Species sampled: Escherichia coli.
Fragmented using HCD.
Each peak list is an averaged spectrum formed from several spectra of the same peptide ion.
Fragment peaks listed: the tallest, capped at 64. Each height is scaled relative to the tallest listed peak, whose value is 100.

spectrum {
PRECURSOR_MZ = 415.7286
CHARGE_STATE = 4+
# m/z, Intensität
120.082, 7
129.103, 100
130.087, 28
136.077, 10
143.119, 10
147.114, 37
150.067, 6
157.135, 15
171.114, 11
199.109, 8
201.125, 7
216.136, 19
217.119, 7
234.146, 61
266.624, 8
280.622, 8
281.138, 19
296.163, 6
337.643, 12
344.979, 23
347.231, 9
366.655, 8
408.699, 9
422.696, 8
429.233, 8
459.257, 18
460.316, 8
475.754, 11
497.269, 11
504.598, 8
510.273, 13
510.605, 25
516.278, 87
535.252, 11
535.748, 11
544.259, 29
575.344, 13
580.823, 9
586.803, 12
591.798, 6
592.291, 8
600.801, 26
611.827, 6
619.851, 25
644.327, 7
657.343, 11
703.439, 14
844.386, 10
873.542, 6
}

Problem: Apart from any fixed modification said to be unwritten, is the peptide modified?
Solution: Negative.

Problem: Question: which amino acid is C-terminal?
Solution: Lysine, i.e. K.

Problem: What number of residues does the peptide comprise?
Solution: 17 residues in total.

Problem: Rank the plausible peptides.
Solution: {"LGGGHGGHNGLKDIISK": 0.99}

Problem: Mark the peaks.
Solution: 147.114 (y1); 234.146 (y2); 347.231 (y3); 460.316 (y4); 575.344 (y5); 703.439 (y6); 873.542 (y8); 619.851 (y12^2); 459.257 (y13^3); 497.269 (y15^3); 516.278 (y16^3); 171.114 (b2); 844.386 (b10); 422.696 (b10^2); 600.801 (b13^2); 657.343 (b14^2); 129.103 (y1-H2O); 130.087 (y1-NH3); 216.136 (y2-H2O); 217.119 (y2-NH3); 591.798 (b13-H2O^2); 592.291 (b13-NH3^2); 143.119 (a2); 201.125 (internal IS); 429.233 (internal DIIS)

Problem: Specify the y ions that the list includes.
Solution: y1, y2, y3, y4, y5, y6, y8, y12, y13, y15 and y16.